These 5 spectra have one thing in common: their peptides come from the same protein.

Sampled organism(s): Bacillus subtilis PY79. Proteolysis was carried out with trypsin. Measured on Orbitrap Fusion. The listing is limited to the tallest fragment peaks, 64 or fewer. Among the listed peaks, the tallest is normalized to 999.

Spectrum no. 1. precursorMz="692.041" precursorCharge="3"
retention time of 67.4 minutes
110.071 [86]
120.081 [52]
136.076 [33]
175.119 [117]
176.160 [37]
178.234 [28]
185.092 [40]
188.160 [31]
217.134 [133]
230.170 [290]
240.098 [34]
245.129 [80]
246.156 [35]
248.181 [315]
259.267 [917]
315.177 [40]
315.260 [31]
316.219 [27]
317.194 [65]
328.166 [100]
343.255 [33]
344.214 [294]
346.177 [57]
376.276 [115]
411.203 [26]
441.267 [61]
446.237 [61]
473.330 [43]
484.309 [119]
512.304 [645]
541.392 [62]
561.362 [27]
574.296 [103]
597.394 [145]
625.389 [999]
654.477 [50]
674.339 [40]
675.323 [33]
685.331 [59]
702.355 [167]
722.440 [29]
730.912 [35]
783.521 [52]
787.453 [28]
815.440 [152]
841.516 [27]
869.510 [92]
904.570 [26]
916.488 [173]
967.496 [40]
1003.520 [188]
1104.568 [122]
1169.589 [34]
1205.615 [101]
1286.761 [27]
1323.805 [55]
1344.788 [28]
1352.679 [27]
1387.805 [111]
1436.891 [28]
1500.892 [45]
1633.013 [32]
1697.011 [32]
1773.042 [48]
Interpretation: [TMT6plex]-NPALPFTTSTLQQEAAR
How sure: 99%
Other possibilities: none in contention
Ion assignments: 120.081: imm. F; 175.119: y1; 217.134: int. PF-CO; 230.170: whole tag; 245.129: int. PF; 246.156: y2; 316.219: a1; 317.194: y3; 328.166: int. PFT-H2O; 344.214: b1; 346.177: int. PFT; 441.267: b2; 446.237: y4; 484.309: a3; 512.304: b3; 574.296: y5; 597.394: a4; 625.389: b4; 685.331: y6-NH3; 702.355: y6; 722.440: b5; 815.440: y7; 841.516: a6; 869.510: b6; 916.488: y8; 1003.520: y9; 1104.568: y10; 1205.615: y11; 1352.679: y12

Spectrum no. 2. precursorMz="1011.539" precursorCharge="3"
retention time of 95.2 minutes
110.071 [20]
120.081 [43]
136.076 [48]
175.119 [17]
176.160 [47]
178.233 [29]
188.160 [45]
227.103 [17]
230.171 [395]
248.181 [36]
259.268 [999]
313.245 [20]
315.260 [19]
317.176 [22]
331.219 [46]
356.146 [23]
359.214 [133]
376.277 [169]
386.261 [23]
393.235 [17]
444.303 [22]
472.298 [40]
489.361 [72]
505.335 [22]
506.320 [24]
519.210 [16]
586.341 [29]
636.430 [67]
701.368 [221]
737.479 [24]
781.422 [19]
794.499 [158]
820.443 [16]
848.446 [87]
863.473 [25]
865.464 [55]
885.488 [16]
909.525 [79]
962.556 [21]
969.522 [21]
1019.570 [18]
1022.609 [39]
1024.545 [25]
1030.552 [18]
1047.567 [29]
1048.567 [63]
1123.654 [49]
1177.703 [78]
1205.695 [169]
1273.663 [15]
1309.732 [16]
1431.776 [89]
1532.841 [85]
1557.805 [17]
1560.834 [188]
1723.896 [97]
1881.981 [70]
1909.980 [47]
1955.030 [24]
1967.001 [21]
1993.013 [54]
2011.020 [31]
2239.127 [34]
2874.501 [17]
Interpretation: [TMT6plex]-EINDFK[TMT6plex]PEEYWTIDGTFLK[TMT6plex]
How sure: 90%
Other possibilities: none in contention
Ion assignments: 120.081: imm. F; 136.076: imm. Y; 227.103: int. PE; 230.171: whole tag; 331.219: a1; 356.146: int. PEE; 359.214: b1; 376.277: y1; 444.303: a2; 472.298: b2; 489.361: y2; 505.335: int. FK[TMT6plex]; 519.210: int. PEEY; 586.341: b3; 636.430: y3; 701.368: b4; 737.479: y4; 794.499: y5; 909.525: y6; 1022.609: y7; 1123.654: y8; 1177.703: a6; 1205.695: b6; 1309.732: y9; 1532.841: a9; 1560.834: b9; 1723.896: b10; 1881.981: a11; 1909.980: b11; 1993.013: b12-H2O; 2011.020: b12; 2239.127: b14

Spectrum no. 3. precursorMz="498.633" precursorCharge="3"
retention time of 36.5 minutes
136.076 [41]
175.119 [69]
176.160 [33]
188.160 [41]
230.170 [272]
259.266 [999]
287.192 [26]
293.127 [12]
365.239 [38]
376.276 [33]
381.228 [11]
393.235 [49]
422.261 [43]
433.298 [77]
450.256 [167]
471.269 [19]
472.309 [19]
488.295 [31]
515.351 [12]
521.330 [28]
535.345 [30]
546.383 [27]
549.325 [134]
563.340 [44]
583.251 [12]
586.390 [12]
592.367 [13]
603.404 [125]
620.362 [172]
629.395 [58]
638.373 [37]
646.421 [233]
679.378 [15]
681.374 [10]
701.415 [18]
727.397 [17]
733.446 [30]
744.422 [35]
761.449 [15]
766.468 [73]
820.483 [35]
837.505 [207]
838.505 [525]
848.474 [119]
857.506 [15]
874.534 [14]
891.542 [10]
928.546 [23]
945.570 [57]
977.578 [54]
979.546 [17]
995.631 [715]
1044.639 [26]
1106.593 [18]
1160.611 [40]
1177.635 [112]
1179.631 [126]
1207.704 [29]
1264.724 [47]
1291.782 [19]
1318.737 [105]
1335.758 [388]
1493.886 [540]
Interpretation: [TMT6plex]-GYVALDNK[TMT6plex]R
How sure: 99%
Other possibilities: none in contention
Ion assignments: 136.076: imm. Y; 175.119: y1; 230.170: whole tag; 287.192: b1; 381.228: y4(2+); 422.261: a2; 450.256: b2; 515.351: y2-NH3; 521.330: a3; 549.325: b3; 592.367: a4; 620.362: b4; 629.395: y3-NH3; 646.421: y3; 733.446: b5; 744.422: y4-NH3; 761.449: y4; 820.483: a6; 848.474: b6; 857.506: y5-NH3; 874.534: y5; 928.546: y6-NH3; 945.570: y6; 1044.639: y7; 1207.704: y8; 1493.886: precursor

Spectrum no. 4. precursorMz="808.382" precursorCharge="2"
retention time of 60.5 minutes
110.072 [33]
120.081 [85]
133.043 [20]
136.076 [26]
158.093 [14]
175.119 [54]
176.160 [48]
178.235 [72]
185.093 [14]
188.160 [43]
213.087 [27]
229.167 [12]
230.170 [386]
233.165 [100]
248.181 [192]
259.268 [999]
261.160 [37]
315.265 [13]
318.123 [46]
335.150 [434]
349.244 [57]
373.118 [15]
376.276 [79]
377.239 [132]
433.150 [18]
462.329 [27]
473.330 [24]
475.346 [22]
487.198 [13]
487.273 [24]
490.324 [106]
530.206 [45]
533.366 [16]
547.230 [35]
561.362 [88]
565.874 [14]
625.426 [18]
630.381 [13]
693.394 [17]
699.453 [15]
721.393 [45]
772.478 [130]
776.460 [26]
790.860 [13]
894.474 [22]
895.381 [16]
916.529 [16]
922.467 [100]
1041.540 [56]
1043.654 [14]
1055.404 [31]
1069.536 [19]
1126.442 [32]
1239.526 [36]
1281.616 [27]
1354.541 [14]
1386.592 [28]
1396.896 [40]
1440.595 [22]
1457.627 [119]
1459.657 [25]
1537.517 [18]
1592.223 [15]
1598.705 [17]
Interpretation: [TMT6plex]-FLAC[Carbamidomethyl]SNFPDC[Carbamidomethyl]R
How sure: 99%
Other possibilities: none in contention
Ion assignments: 120.081: imm. F; 133.043: imm. C(cam); 158.093: y1-NH3; 175.119: y1; 230.170: whole tag; 318.123: y2-NH3; 335.150: y2; 349.244: a1; 373.118: int. PDC[Carbamidomethyl]; 377.239: b1; 433.150: y3-NH3; 462.329: a2; 490.324: b2; 530.206: y4-NH3; 533.366: a3; 547.230: y4; 561.362: b3; 693.394: a4; 721.393: b4; 894.474: a6; 895.381: y7; 922.467: b6; 1041.540: a7; 1055.404: y8; 1069.536: b7; 1126.442: y9; 1239.526: y10; 1281.616: b9

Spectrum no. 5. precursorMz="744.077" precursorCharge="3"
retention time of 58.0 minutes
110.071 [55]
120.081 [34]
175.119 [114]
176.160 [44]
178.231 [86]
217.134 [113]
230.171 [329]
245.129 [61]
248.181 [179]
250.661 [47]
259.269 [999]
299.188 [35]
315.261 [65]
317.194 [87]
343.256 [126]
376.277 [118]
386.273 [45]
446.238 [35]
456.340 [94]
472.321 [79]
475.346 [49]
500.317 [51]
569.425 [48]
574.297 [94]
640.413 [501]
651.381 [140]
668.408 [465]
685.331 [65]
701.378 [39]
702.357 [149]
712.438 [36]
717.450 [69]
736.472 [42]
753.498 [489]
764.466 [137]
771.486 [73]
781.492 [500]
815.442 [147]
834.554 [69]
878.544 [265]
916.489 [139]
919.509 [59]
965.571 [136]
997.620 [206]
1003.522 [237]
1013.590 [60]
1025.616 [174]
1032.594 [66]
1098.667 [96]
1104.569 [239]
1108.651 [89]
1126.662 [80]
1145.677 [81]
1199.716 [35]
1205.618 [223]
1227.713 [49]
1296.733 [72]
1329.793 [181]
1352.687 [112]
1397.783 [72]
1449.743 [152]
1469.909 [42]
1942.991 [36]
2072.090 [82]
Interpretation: [TMT6plex]-RNPALPFTTSTLQQEAAR
How sure: 99%
Other possibilities: none in contention
Ion assignments: 120.081: imm. F; 175.119: y1; 217.134: int. PF-CO; 230.171: whole tag; 245.129: int. PF; 250.661: b2(2+); 299.188: b3(2+); 317.194: y3; 386.273: b1; 446.238: y4; 472.321: a2; 500.317: b2; 574.297: y5; 640.413: a4; 651.381: b4-NH3; 668.408: b4; 685.331: y6-NH3; 702.357: y6; 753.498: a5; 764.466: b5-NH3; 781.492: b5; 815.442: y7; 878.544: b6; 916.489: y8; 997.620: a7; 1003.522: y9; 1025.616: b7; 1098.667: a8; 1104.569: y10; 1108.651: b8-H2O; 1126.662: b8; 1199.716: a9; 1205.618: y11; 1227.713: b9; 1296.733: b10-H2O; 1352.687: y12; 1397.783: b11-H2O; 1449.743: y13
Apparently also in the isolation window: [TMT6plex]-IILSDQNVK[TMT6plex] (2+, m/z 744.46): 376.277: y1; 456.340: b2; 475.346: y2; 569.425: b3; 717.450: y4; 771.486: b5; 919.509: y6; 1013.590: b7; 1032.594: y7; 1145.677: y8

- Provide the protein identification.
  DNA topoisomerase 1 (topA, P39814).

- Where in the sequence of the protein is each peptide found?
  EINDFKPEEYWTIDGTFLK (181-199), RNPALPFTTSTLQQEAAR (248-265), NPALPFTTSTLQQEAAR (249-265), GYVALDNKR (491-499), FLACSNFPDCR (596-606).

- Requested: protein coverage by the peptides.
  The peptides include 57 of the 691 residues of the protein (8%).